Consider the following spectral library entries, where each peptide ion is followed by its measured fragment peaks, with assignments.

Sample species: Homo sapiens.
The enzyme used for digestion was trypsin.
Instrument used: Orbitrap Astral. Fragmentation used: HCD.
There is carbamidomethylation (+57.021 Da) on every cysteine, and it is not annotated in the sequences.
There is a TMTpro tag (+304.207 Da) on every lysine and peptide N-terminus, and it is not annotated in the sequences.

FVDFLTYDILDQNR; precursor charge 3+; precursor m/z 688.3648
[120.0805]=0.96 "immonium F"
[136.0751]=1.00 "immonium Y"
[158.0918]=0.28 "y1-NH3"
[175.1187]=0.71 "y1"
[186.1127]=0.17
[227.1742]=0.25 "int. IL"
[229.1293]=0.22
[233.1677]=0.14
[237.1246]=0.29
[272.1353]=0.16 "y2-NH3"
[289.1601]=0.18 "y2"
[299.1964]=0.21
[316.1653]=0.16
[327.1688]=0.12
[333.1885]=0.18
[388.2886]=0.14
[400.1918]=0.15 "y3-NH3"
[417.2192]=0.69 "y3"
[418.2152]=0.19
[429.2439]=0.14
[444.7306]=0.13
[445.2012]=0.22
[451.3191]=0.18
[452.2827]=0.26 "b1"
[462.2322]=0.19
[473.2689]=0.15
[514.7921]=0.40
[524.2560]=0.15
[532.2469]=0.23 "y4"
[551.3479]=0.17 "b2"
[573.3187]=0.18
[599.3056]=0.15
[601.3785]=0.12
[602.3318]=0.21
[610.3788]=0.13
[631.3680]=0.16
[631.4118]=0.12
[637.8173]=0.13
[645.3298]=0.46 "y5"
[661.2623]=0.13
[666.3774]=0.92 "b3"
[682.6956]=0.15 "p-NH3+++"
[684.4162]=0.13
[685.4236]=0.16
[698.6752]=0.17
[753.3596]=0.23
[758.4134]=0.59 "y6"
[763.8057]=0.15
[785.4487]=0.40 "a4"
[813.4414]=0.91 "b4"
[866.4315]=0.22
[873.4426]=0.38 "y7"
[874.9776]=0.14
[933.4726]=0.19
[953.9888]=0.18
[1008.5621]=0.13
[1009.5688]=0.23 "b6-H2O"
[1010.6121]=0.19
[1103.3345]=0.37
[1137.5475]=0.25 "y9"
[1143.5066]=0.14
[1159.4932]=0.29
[1199.6437]=0.20
[1213.1558]=0.12
Match confidence: 0.99

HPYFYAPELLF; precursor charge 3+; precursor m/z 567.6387
[120.0804]=1.00 "immonium F"
[136.0753]=0.05 "immonium Y"
[166.0856]=0.13 "y1"
[169.0961]=0.02 "int. AP"
[175.1184]=0.02
[181.0601]=0.02
[199.1066]=0.06 "int. PE-CO"
[205.0964]=0.03
[207.1123]=0.17 "int. YA-CO"
[227.1019]=0.25 "int. PE"
[230.1698]=0.02
[233.1276]=0.04 "int. PY-CO"
[235.1072]=0.05 "int. YA"
[261.1226]=0.05 "int. PY"
[279.1689]=0.04 "y2"
[292.1294]=0.03
[298.1380]=0.06 "int. APE"
[300.1338]=0.02
[305.2132]=0.04 "cleaved tag"
[311.1376]=0.02 "int. YF"
[312.1903]=0.03
[320.1232]=0.05
[337.1988]=0.02
[337.6995]=0.33
[340.1864]=0.04 "int. PEL"
[351.1966]=0.05
[351.6969]=0.24 "b3++"
[408.1905]=0.05 "int. PYF"
[411.2342]=0.17
[414.2771]=0.05 "a1"
[424.2869]=0.06
[424.7380]=0.02
[425.2307]=0.42 "b4++"
[442.2719]=0.36 "b1"
[452.2806]=0.26
[458.7522]=0.02
[475.2526]=0.03
[492.7627]=0.08
[506.7626]=0.26 "b5++"
[541.7790]=0.03
[542.2800]=0.25 "b6++"
[571.3591]=0.04
[599.3501]=0.17
[655.3263]=0.09 "b8++"
[674.3961]=0.03 "a3"
[700.3994]=0.03
[702.3868]=0.03 "b3"
[711.8695]=0.07 "b9++"
[728.3931]=0.22
[740.1788]=0.02
[769.4180]=0.02
[787.4311]=0.03
[797.4158]=0.12
[811.4189]=0.03
[815.4241]=0.13
[821.4600]=0.02 "a4"
[849.4548]=0.06 "b4"
[867.7847]=0.02
[961.2269]=0.02
[962.1954]=0.03
[984.5320]=0.03
[1012.5190]=0.04 "b5"
[1083.5582]=0.09 "b6"
[1158.5834]=0.02
Match confidence: 0.99

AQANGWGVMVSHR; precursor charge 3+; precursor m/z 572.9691
[110.0709]=0.57 "immonium H"
[136.0752]=0.32
[155.0810]=0.14
[159.0910]=1.00 "immonium W"
[175.1192]=0.58 "y1"
[252.0960]=0.23
[287.6767]=0.18
[295.1490]=0.14 "y2-NH3"
[323.2239]=0.16
[327.1887]=0.16
[331.1998]=0.21
[348.2557]=0.18 "a1"
[356.7036]=0.15
[363.5724]=0.18
[373.7093]=0.83
[395.6999]=0.22
[399.2104]=0.25 "y3"
[408.2592]=0.25
[432.8837]=0.22
[436.7017]=0.25
[444.2373]=0.67
[466.7504]=0.30
[468.6069]=0.18
[472.2635]=0.16
[481.2352]=0.22
[498.2768]=0.39 "y4"
[504.3127]=0.37 "b2"
[540.6820]=0.25
[544.7767]=0.16
[554.8720]=0.15
[555.2977]=0.21
[575.3477]=0.33 "b3"
[580.8108]=0.16
[582.7495]=0.19
[583.3201]=0.14
[584.1149]=0.41
[607.3139]=0.14
[616.0908]=0.36
[617.9694]=0.19
[629.3171]=0.38 "y5"
[636.7872]=0.14
[639.0386]=0.38
[656.8303]=0.36
[662.3488]=0.17
[669.3688]=0.33
[680.3369]=0.39
[685.3408]=0.18
[689.3895]=0.28 "b4"
[704.7666]=0.31
[716.8932]=0.23
[720.3846]=0.16
[724.3615]=0.22
[728.3849]=0.19 "y6"
[736.3641]=0.15
[745.4470]=0.24
[746.4127]=0.81 "b5"
[773.1635]=0.24
[785.4086]=0.75 "y7"
[825.4238]=0.16
[849.8063]=0.27
[854.9786]=0.23
[866.8670]=0.18
[988.5184]=0.15
[1381.7030]=0.15
Match confidence: 0.99